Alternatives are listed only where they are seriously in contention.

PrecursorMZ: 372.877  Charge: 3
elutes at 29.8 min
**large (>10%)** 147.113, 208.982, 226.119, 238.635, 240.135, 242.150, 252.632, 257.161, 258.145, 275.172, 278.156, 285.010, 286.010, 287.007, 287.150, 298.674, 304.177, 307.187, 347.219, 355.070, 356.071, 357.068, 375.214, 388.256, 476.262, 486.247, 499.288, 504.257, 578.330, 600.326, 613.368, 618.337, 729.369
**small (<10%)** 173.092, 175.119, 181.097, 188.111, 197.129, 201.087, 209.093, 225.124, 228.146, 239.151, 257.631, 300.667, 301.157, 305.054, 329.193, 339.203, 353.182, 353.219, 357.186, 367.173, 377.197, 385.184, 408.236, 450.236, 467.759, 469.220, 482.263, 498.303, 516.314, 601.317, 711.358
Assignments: 147.113 = y1 | 173.092 = internal AE-CO | 188.111 = b3^2+ | 201.087 = internal AE | 226.119 = internal PQ | 228.146 = internal RA | 242.150 = internal QL | 252.632 = b4^2+ | 257.161 = y2-H2O | 258.145 = y2-NH3 | 275.172 = y2 | 287.150 = b2-NH3 | 298.674 = y5-NH3^2+ | 301.157 = b5^2+ | 304.177 = b2 | 307.187 = y5^2+ | 339.203 = internal PQL | 347.219 = a3 | 357.186 = internal RAE | 375.214 = b3 | 388.256 = y3 | 476.262 = a4 | 486.247 = b4-H2O | 498.303 = y4-H2O | 499.288 = y4-NH3 | 504.257 = b4 | 516.314 = y4 | 613.368 = y5 | 711.358 = b6-H2O | 729.369 = b6
First choice: FRAEPQLQK - 0.99
Formula: C50H81N15O14
Share of listed intensity explained: 59%
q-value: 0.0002
From protein: Beta-hexosaminidase subunit beta (Hexb, P20060)
Taxon: Mus musculus
Stretches of unproven order: F1-R2

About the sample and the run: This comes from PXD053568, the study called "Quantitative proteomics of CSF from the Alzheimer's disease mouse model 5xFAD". Source species: Mus musculus. Conditions of this sample: material: cerebrospinal fluid. The protease here was trypsin. Run on Q Exactive HF, fragmented with HCD.